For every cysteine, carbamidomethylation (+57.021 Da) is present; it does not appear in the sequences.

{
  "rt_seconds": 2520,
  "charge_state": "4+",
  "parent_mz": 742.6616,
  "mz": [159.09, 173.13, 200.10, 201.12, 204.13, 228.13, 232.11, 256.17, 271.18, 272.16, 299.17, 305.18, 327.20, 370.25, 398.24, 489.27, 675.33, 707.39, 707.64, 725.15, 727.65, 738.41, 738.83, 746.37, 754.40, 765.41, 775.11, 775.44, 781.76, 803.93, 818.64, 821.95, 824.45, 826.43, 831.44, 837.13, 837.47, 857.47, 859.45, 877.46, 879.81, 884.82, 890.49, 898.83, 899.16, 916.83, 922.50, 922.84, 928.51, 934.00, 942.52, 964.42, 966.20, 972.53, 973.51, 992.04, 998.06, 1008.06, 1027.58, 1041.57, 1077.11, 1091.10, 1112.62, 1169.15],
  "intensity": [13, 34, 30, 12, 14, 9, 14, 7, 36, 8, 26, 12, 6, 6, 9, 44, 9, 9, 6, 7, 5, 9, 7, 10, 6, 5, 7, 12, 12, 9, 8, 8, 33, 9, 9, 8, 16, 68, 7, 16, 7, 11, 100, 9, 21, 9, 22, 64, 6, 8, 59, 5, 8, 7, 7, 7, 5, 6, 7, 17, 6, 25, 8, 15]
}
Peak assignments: 200.10 b3, 204.13 y2, 228.13 int(VQ), 256.17 int(GVV), 271.18 a4, 299.17 b4, 305.18 y3, 327.20 int(VVQ), 370.25 a5, 398.24 b5, 489.27 y5, 675.33 y7, 738.41 prec-NH3++++, 746.37 y8, 765.41 y15++, 781.76 y22+++, 821.95 y16++, 824.45 y23+++, 837.47 b9-H2O, 857.47 y24+++, 859.45 y9, 890.49 y25+++, 942.52 y27+++, 966.20 y28+++, 972.53 y10
Sequences that fit: {"AAGVVVQMVREGKIAGRCILLAGEPSTGK": 0.99}
Modified residues: only the fixed ones; Mass error: +0.5 ppm; Matched intensity: 54%; Bond coverage: 16 of 28; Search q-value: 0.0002; Source protein: RuvB-like helicase 2 (rept, Q9V3K3); Protein positions: 51-79; Protein's organism: Drosophila melanogaster; Measured neutral mass: 2966.617 Da

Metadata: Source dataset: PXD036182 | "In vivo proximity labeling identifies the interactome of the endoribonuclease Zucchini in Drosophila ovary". The biological source of the sample is Drosophila melanogaster. Recorded for this sample: material: ovary; genotype: transgenic Zucchini-TurboID; treatment: bait: Zucchini-TurboID; extract: streptavidin-enriched biotinylated peptides. Peptides were produced with trypsin as the protease. Spectra from Orbitrap Eclipse, fragmentation method HCD.